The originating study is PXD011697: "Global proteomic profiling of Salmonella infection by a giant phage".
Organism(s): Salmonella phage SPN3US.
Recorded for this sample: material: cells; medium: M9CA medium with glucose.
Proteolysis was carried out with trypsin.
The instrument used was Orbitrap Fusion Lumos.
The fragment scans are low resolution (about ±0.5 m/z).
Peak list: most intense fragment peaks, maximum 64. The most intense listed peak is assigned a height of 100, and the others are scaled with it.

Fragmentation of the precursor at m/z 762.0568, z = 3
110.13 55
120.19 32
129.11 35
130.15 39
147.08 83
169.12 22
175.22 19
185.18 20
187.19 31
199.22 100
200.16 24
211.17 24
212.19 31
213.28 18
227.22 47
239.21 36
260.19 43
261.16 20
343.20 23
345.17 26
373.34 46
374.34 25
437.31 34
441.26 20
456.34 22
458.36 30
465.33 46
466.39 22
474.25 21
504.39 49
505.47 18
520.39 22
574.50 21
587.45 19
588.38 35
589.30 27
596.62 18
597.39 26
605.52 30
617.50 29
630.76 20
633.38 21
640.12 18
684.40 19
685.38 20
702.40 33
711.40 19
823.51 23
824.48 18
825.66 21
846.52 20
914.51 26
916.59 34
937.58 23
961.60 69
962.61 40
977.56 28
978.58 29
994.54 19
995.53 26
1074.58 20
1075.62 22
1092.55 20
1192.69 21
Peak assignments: 199.22 a2, 147.08 y1, 227.22 b2, 373.34 y3, 260.19 y2, 129.11 y1-H2O, 187.19 y3^2, 605.52 b10^2, 617.50 y5, 1075.62 y9, 633.38 b5, 825.66 b14-H2O^2
What it could be:
* LLYENDQIYGVKC(+57.02)ADEIIK (90%)
Modified residues: carbamidomethylation on C13
Monoisotopic mass: 2283.1457 Da
Observed mass: 2283.149 Da
Order not fixed by the main ion series: Y3-N5, D6-G10, V11-A14, D15-E16